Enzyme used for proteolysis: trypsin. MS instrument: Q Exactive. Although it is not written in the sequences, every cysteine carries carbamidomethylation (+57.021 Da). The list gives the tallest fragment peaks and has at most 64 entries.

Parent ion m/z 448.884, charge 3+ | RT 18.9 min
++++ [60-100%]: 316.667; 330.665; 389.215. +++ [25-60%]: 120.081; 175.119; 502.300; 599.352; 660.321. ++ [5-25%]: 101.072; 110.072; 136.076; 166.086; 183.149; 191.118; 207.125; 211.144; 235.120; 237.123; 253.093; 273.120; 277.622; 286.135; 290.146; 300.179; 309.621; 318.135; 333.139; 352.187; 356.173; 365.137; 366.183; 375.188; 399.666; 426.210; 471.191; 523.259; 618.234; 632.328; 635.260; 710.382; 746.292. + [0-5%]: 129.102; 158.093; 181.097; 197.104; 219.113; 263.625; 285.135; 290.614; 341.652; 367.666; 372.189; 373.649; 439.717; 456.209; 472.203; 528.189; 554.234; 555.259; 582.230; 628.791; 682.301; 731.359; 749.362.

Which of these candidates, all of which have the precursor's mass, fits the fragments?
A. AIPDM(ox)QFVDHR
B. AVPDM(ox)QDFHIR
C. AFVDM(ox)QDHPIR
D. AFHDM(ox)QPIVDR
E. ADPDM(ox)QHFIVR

The peptide is AFHDM(ox)QPIVDR (D). b and y ion matches: 1 for A, 1 for B, 2 for C, 12 for D and 1 for E.

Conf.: 0.99
What each peak is: 175.119 (y1+) | 290.146 (y2+) | 389.215 (y3+) | 502.300 (y4+) | 599.352 (y5+) | 300.179 (y5++) | 219.113 (b2+) | 356.173 (b3+) | 618.234 (b5+) | 309.621 (b5++) | 746.292 (b6+) | 373.649 (b6++) | 158.093 (y1-NH3+) | 273.120 (y2-NH3+) | 372.189 (y3-NH3+) | 710.382 (y6-NH3+) | 555.259 (y9-NH3++) | 628.791 (y10-NH3++) | 554.234 (b5-CH4SO+) | 682.301 (b6-CH4SO+) | 365.137 (b6-NH3++) | 191.118 (a2+) | 528.189 (HDM(ox)Q internal) | 101.072 (Imm-Q) | 110.072 (Imm-H) | 120.081 (Imm-F)